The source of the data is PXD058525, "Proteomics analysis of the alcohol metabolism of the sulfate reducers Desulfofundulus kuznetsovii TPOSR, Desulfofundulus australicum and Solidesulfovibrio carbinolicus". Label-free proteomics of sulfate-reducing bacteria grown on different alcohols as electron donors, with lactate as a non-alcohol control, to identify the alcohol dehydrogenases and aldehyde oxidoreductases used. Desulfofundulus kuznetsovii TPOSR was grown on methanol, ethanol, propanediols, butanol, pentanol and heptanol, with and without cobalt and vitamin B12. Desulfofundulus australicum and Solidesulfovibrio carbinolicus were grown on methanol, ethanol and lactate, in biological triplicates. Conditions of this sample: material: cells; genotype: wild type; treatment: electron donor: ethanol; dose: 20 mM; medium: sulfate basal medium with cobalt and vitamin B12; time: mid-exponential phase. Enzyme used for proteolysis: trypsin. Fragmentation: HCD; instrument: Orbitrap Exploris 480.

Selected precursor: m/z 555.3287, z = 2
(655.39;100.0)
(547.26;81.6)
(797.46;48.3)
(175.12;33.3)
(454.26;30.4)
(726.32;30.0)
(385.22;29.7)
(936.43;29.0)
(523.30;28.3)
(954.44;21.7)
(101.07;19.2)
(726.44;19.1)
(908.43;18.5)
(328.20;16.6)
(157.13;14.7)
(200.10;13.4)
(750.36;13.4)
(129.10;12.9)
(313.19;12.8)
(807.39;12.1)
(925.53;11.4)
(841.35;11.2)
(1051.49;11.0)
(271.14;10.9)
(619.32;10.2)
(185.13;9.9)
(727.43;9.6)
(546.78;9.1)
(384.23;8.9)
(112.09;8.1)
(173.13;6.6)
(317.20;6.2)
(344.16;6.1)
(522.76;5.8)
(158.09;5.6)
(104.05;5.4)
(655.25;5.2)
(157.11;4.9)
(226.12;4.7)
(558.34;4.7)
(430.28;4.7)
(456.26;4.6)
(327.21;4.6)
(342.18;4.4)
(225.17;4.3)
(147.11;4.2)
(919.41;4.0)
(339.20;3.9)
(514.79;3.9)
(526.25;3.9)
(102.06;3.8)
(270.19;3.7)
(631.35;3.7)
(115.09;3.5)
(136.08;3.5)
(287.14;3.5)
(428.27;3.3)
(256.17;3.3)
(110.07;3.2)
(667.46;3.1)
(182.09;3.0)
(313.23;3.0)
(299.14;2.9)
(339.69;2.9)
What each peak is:
y1 175.12
y3 317.20
y4 430.28
y5 558.34
y6 655.39
y6^2 328.20
y7 726.44
y8 797.46
y9 925.53
b2 185.13
b3 313.19
b4 384.23
y1-18 157.11
y1-17 158.09
a2 157.13
internal LAA 256.17
internal AQA 271.14
internal PQL 339.20
internal AQAA 342.18
immonium Q 101.07
immonium R-17 112.09
Sequence: LAQAAPQLAAR
Confidence: 0.99
Mods: none | Calculated mass: 1108.6353 Da | Precursor mass error: +6.8 ppm | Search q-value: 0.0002 | Protein: HEAT repeat domain-containing protein (C3Y92_02870, A0A4P6HGZ0)